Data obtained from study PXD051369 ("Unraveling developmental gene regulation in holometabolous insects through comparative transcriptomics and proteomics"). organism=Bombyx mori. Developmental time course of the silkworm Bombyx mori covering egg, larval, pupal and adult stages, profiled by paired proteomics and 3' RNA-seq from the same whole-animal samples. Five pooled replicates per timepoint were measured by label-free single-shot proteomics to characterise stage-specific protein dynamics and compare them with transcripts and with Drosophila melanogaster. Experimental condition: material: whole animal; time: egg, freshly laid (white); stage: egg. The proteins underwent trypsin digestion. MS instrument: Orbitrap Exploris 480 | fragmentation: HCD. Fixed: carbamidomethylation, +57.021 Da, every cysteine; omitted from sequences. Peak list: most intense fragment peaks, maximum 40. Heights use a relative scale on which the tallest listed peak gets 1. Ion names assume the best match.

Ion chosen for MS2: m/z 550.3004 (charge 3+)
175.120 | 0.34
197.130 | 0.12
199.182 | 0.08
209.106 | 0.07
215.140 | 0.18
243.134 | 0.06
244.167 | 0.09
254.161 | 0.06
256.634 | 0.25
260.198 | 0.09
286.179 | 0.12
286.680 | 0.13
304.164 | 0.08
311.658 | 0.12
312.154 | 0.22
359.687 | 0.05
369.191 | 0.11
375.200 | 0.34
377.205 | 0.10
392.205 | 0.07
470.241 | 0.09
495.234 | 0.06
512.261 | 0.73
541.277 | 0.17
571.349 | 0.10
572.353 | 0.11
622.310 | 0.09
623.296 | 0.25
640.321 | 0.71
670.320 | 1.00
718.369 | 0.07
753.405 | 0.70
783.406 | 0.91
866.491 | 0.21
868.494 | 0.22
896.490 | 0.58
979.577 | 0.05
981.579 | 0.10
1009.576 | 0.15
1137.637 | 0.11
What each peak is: {"175.120": "y_1", "209.106": "int. HA", "215.140": "int. EL-CO", "243.134": "int. EL", "254.161": "b_2", "256.634": "y_4^2", "304.164": "y_2", "311.658": "y_5-H2O^2", "312.154": "y_5-NH3^2", "369.191": "b_3", "375.200": "y_3", "377.205": "y_6^2", "392.205": "b_7^2", "470.241": "b_4", "495.234": "y_4-NH3", "512.261": "y_4", "541.277": "b_5", "622.310": "y_5-H2O", "623.296": "y_5-NH3", "640.321": "y_5", "670.320": "b_6", "753.405": "y_6", "783.406": "b_7", "866.491": "y_7", "868.494": "a_8", "896.490": "b_8", "979.577": "y_8", "981.579": "a_9", "1009.576": "b_9", "1137.637": "b_10"}
What it could be:
#1 RPDTAELLLQHAER (near certain)
PTMs: none
Mass error: +6.1 ppm
Backbone bonds with an ion: 12 of 13
Protein match: Vitellogenin domain-containing protein (A0A8R2R577)
Residues: 461-474
Protein's organism: Bombyx mori
Stretches of unproven order: R1-P2